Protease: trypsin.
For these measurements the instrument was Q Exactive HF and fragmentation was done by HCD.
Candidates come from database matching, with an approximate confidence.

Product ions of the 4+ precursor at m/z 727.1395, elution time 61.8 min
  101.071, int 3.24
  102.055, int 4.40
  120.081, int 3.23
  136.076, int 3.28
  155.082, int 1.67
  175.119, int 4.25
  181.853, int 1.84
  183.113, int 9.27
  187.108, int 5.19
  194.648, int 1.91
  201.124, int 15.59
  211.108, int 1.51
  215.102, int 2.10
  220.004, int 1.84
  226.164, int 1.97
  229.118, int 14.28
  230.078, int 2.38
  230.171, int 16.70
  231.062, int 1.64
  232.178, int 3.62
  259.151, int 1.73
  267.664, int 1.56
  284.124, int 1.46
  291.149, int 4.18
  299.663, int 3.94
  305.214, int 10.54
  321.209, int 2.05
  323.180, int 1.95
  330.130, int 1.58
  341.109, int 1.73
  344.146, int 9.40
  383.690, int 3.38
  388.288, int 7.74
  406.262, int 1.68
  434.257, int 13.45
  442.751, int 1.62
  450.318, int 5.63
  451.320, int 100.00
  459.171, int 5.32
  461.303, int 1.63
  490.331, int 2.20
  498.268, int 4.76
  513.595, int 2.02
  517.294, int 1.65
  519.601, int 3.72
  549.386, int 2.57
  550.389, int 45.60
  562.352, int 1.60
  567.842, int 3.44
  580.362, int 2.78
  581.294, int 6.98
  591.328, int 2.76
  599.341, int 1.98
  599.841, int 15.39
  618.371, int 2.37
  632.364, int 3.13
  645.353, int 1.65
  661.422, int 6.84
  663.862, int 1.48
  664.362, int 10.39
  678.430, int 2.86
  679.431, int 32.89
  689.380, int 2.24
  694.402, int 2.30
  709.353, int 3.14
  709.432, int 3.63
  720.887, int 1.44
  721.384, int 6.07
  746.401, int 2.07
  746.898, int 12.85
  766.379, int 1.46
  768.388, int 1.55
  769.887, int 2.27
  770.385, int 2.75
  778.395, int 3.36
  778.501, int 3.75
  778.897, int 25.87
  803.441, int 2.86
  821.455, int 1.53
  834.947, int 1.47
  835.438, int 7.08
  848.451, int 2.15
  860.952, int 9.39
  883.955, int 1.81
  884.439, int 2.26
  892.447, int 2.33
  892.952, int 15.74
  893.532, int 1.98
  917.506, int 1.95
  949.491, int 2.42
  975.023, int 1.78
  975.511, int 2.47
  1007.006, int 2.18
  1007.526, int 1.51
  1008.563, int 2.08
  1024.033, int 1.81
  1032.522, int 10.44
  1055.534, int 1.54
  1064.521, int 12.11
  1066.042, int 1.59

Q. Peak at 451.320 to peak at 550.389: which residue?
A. The separation is 99.069, consistent with valine (V) at residue mass 99.068.

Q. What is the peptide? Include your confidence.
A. (+304.21)-EM(+15.99)QGK(+304.21)ENDIDLDDVEVK(+304.21)
Assignment confidence: 99%

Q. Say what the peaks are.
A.
m/z 451.320: y1
m/z 550.389: y2
m/z 679.431: y3
m/z 778.897: b8^2+
m/z 892.952: b10^2+
m/z 201.124: internal DI-CO
m/z 599.841: b5^2+
m/z 229.118: internal DI
m/z 434.257: b1
m/z 1064.521: b13^2+
m/z 305.214: cleaved tag
m/z 664.362: b6^2+
m/z 344.146: internal DID
m/z 835.438: b9^2+
m/z 581.294: b2
m/z 661.422: y3-H2O
m/z 721.384: b7^2+
m/z 459.171: internal DLDD
m/z 187.108: internal DV-CO
m/z 102.055: Imm-E
m/z 778.501: y4
m/z 101.071: Imm-Q
m/z 709.353: b3
m/z 591.328: b5-NH3^2+
m/z 770.385: b8-NH3^2+
m/z 949.491: b11^2+
m/z 230.078: internal ND
m/z 769.887: b8-H2O^2+
m/z 884.439: b10-NH3^2+
m/z 490.331: internal GK(+304.21)
m/z 1007.006: b12^2+
m/z 215.102: internal DV
m/z 893.532: y5
m/z 226.164: y1^2+
m/z 883.955: b10-H2O^2+
m/z 406.262: a1
m/z 645.353: b3-CH4SO
m/z 517.294: b2-CH4SO
m/z 231.062: internal DD
m/z 562.352: internal K(+304.21)E
m/z 330.130: internal DDV
m/z 766.379: b4

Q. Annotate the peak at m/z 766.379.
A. m/z 766.379 is labelled b4, which refers to the first 4 residues (EMQG), charge 1+.

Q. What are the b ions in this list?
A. b1, b2, b3, b4, b5, b6, b7, b8, b9, b10, b11, b12 and b13.

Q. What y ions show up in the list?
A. y1, y2, y3, y4 and y5.

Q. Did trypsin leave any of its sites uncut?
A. 1, namely after K5.